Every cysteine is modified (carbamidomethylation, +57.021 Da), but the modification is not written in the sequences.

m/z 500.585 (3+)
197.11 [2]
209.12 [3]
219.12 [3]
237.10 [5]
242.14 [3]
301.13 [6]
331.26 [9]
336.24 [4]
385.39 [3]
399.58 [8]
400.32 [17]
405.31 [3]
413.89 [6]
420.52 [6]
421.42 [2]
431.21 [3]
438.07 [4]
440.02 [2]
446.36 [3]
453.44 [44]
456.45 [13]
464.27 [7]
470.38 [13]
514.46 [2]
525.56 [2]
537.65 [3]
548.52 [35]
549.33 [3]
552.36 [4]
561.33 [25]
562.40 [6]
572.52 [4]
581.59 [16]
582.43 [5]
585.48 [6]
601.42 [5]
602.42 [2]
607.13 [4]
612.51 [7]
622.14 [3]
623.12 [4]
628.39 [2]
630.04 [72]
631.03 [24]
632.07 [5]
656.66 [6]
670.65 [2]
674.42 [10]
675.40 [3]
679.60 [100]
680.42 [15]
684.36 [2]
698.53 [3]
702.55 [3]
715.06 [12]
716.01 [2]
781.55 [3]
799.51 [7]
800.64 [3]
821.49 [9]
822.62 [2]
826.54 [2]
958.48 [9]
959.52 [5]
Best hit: AAVYHHFIS[+27.9949]DGVR
Confidence in the match: strong
Modified residues: formylation on S9 | Calculated monoisotopic mass: 1498.7317 Da | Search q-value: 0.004 | Source protein: Complement C3 (C3, P01024) | Residues: 914-926 | Taxon: Homo sapiens | Measured neutral mass: 1498.733 Da
Explained peaks: {"331.26": "y3", "446.36": "y4", "561.33": "y5", "674.42": "y6", "821.49": "y7", "958.48": "y8", "548.52": "y9(2+)", "630.04": "y10(2+)", "679.60": "y11(2+)", "453.44": "y11(3+)", "715.06": "y12(2+)", "242.14": "b3", "405.31": "b4", "826.54": "b7", "470.38": "b8(2+)", "585.48": "b10(2+)", "562.40": "y5 isotope", "675.40": "y6 isotope", "822.62": "y7 isotope", "959.52": "y8 isotope"}

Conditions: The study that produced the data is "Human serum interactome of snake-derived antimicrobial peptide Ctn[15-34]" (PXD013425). The sample was taken from Homo sapiens. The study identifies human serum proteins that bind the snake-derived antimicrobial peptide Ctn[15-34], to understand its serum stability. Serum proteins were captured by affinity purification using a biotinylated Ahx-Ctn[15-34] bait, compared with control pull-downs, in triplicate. The protease used was trypsin. Fragmentation: CID; instrument: LTQ Orbitrap Velos. The fragment scans are low resolution (about ±0.5 m/z).